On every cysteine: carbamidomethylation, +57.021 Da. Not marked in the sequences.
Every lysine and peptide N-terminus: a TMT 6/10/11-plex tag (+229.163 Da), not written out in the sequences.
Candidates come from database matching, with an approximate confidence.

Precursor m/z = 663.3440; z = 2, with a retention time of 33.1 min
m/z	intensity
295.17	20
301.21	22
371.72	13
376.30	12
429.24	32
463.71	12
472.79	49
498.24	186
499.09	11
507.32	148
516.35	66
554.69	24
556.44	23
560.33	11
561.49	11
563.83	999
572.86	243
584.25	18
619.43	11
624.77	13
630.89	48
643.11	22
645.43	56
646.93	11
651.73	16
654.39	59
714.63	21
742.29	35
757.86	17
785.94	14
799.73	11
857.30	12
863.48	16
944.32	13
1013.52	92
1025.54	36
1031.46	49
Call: APSASVDSSLY, probability 90%
Modifications: only the fixed ones | Monoisotopic mass: 1324.6714 Da | Share of listed intensity explained: 15% | Bonds covered: 5 of 10 | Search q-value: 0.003 | Source protein: GRB2-associated-binding protein 1 (GAB1, Q13480) | Cleavage: one end was not made by the enzyme
Peak annotations: y2 295.17; y10 1025.54; b1 301.21; b4 556.44; b5 643.11; b6 742.29; b9 1031.46; b9-H2O 1013.52; p-H2O^2+ 654.39

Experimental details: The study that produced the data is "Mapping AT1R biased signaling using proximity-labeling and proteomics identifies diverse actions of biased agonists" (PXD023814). Organism: Homo sapiens. The sample: material: cells (streptavidin-enriched proximity-labeled proteins); genotype: doxycycline-inducible AT1R-APEX overexpression; extract: biotin-streptavidin enrichment; method: TMT multiplexed labeling, Orbitrap. Digestion: trypsin. The fragments were produced by CID. Fragment masses are of low resolution, good to about 0.5 m/z.